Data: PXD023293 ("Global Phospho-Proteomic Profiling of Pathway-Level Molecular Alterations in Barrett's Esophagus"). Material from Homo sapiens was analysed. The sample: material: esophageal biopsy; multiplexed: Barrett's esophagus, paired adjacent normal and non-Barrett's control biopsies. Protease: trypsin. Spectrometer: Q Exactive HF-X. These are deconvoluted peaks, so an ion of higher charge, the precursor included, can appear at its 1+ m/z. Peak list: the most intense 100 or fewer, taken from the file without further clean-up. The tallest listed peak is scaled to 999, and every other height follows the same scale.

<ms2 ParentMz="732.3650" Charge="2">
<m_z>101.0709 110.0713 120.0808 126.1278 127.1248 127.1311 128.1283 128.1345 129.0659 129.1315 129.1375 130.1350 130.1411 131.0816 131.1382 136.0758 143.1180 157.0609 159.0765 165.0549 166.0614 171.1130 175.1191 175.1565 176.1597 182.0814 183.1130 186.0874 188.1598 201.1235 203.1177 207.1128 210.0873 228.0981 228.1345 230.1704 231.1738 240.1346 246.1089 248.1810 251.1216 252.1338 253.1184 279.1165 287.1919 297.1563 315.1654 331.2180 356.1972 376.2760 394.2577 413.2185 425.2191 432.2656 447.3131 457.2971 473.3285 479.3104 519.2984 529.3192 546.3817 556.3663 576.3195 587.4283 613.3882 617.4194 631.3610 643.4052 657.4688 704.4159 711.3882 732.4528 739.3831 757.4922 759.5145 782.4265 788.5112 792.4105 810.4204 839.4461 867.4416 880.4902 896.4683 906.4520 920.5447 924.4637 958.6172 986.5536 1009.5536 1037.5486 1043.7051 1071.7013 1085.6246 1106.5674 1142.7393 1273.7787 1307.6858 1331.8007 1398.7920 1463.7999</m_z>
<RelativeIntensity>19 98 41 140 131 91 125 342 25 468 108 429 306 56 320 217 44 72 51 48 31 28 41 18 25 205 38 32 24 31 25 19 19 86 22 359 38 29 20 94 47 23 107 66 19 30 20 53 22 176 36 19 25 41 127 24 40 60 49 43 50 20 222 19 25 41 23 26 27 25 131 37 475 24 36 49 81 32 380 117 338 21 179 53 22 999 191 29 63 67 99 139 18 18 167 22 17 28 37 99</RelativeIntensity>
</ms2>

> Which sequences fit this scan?
(tmt)-TTSGYAGGLSSAY (prob. 99%)

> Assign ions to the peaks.
int(AG-28) at 101.07; tag reporter at 126.13; tag reporter at 127.12; tag reporter at 127.13; tag reporter at 128.13; tag reporter at 128.13; int(AG) at 129.07; tag reporter at 129.13; tag reporter at 129.14; tag reporter at 130.14; tag reporter at 130.14; int(SA-28) at 131.08; tag reporter at 131.14; Y immonium at 136.08; int(GL-28) at 143.12; int(SA) at 159.08; int(GL) at 171.11; y1 at 182.08; int(LS-18) at 183.11; int(AGG) at 186.09; int(LS) at 201.12; int(TSG-18) at 228.10; int(GGL) at 228.13; whole tag at 230.17; whole tag iso1 at 231.17; int(TSG) at 246.11; y2 at 253.12; int(GGLS) at 315.17; b1 at 331.22; b2 at 432.27; b3 at 519.30; b4 at 576.32; a5 at 711.39; b5 at 739.38; a6 at 782.43; b6-18 at 792.41; b6 at 810.42; a7 at 839.45; b7 at 867.44; a8 at 896.47; b8-18 at 906.45; b8 at 924.46; a9 at 1009.55; b9 at 1037.55; b10-18 at 1106.57